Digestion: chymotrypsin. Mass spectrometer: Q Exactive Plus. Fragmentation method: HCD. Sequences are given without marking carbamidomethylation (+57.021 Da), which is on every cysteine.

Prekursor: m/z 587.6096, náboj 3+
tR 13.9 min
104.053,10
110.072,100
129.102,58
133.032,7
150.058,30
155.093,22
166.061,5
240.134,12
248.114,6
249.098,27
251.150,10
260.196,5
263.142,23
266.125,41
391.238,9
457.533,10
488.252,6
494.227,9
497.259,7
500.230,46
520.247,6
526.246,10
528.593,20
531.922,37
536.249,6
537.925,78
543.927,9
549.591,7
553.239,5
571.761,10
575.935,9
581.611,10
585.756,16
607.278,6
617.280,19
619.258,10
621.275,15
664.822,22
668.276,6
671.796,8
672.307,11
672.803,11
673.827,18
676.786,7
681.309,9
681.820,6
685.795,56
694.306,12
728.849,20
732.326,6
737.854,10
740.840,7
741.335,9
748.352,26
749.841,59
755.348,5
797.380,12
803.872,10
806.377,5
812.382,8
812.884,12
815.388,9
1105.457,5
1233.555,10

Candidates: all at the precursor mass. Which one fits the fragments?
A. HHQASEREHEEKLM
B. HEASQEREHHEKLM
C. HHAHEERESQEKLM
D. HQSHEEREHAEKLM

Answer: D

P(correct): 99%
Annotated peaks: [(150.058, "y1"), (263.142, "y2"), (391.238, "y3"), (748.352, "y12++"), (812.382, "y13++"), (266.125, "b2"), (619.258, "b5"), (585.756, "b9++"), (621.275, "b10++"), (685.795, "b11++"), (749.841, "b12++"), (806.377, "b13++"), (803.872, "y13-NH3++"), (248.114, "b2-H2O"), (249.098, "b2-NH3"), (676.786, "b11-H2O++"), (740.840, "b12-H2O++"), (741.335, "b12-NH3++"), (797.380, "b13-H2O++"), (581.611, "precursor-H2O+++"), (104.053, "immonium M"), (110.072, "immonium H"), (812.884, "y13++ M+1")]